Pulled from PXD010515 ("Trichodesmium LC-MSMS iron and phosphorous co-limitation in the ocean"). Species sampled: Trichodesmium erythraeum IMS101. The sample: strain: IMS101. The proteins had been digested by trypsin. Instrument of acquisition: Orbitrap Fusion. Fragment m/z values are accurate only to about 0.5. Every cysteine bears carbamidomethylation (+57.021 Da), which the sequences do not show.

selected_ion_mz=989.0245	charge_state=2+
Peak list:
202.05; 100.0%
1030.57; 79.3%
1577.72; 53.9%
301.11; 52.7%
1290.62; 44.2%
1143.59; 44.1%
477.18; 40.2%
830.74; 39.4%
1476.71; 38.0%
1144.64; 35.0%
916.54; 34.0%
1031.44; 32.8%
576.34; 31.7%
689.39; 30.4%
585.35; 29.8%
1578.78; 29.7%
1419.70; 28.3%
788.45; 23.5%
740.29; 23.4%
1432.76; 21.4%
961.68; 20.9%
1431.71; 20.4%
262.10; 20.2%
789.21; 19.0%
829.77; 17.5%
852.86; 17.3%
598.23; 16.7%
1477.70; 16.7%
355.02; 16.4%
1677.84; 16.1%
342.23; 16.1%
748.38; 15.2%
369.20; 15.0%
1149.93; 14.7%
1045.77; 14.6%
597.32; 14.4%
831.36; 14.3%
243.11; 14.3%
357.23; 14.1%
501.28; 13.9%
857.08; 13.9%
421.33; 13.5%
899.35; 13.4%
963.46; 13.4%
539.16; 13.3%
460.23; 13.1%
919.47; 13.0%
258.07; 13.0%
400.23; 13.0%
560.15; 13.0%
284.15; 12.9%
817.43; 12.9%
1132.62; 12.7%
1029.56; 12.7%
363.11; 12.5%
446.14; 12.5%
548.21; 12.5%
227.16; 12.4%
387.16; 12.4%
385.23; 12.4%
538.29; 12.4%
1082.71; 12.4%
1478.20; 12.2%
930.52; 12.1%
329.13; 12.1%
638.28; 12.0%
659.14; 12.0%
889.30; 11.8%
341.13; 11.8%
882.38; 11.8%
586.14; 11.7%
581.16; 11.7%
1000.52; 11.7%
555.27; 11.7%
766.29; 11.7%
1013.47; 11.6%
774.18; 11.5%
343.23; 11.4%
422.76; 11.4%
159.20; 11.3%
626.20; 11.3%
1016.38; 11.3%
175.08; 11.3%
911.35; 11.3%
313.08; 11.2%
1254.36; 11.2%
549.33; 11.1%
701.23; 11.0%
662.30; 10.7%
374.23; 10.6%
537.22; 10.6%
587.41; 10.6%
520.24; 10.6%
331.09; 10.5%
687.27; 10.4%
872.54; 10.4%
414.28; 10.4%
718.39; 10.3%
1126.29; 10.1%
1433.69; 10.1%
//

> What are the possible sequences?
SNVVTGEFLNQVIVNTSR
How sure: confident, 99%
Next best: none found

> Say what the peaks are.
175.08 = y1; 262.10 = y2; 363.11 = y3; 477.18 = y4; 576.34 = y5; 689.39 = y6; 788.45 = y7; 916.54 = y8; 1030.57 = y9; 1143.59 = y10; 1290.62 = y11; 1419.70 = y12; 1476.71 = y13; 1577.72 = y14; 202.05 = b2; 301.11 = b3; 400.23 = b4; 501.28 = b5; 687.27 = b7; 1013.47 = y9-NH3; 284.15 = b3-NH3; 919.47 = a9; 1031.44 = y9 iso1; 1144.64 = y10 iso1; 1477.70 = y13 iso1; 1578.78 = y14 iso1

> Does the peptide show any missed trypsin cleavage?
None.